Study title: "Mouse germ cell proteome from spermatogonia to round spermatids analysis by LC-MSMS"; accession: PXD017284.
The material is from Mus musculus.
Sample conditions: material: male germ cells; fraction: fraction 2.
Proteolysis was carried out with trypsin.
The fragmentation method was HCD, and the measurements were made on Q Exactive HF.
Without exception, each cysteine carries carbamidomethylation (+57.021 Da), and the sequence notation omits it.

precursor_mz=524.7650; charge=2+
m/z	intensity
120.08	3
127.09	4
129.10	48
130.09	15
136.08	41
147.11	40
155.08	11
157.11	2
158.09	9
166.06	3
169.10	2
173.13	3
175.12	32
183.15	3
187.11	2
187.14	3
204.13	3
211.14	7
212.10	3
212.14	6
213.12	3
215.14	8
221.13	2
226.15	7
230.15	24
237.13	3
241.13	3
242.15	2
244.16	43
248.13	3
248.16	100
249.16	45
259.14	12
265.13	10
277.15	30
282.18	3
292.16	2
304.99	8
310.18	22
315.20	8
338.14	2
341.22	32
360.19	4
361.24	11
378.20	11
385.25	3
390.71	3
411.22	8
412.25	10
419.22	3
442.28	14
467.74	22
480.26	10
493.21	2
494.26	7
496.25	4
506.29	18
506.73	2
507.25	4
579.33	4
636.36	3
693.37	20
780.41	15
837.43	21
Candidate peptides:
1. GGPGSGGHGPLR - 0.99
Modifications: none | Elemental formula: C43H69N17O14 | Monoisotopic mass: 1047.5210 Da | Mass error: -5.3 ppm | Explained intensity: 20% | Cleavages seen: 10 of 11 | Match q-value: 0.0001 | Taxon: Mus musculus | Neutral mass: 1047.515 Da | Order not shown by the fragments: P10-L11
Fragment matches: 175.12 y1, 385.25 y3, 442.28 y4, 579.33 y5, 636.36 y6, 693.37 y7, 780.41 y8, 390.71 y8(2+), 837.43 y9, 419.22 y9(2+), 467.74 y10(2+), 496.25 y11(2+), 212.10 b3, 157.11 y1-H2O, 158.09 y1-NH3, 338.14 b5-H2O, 493.21 PGSGGH internal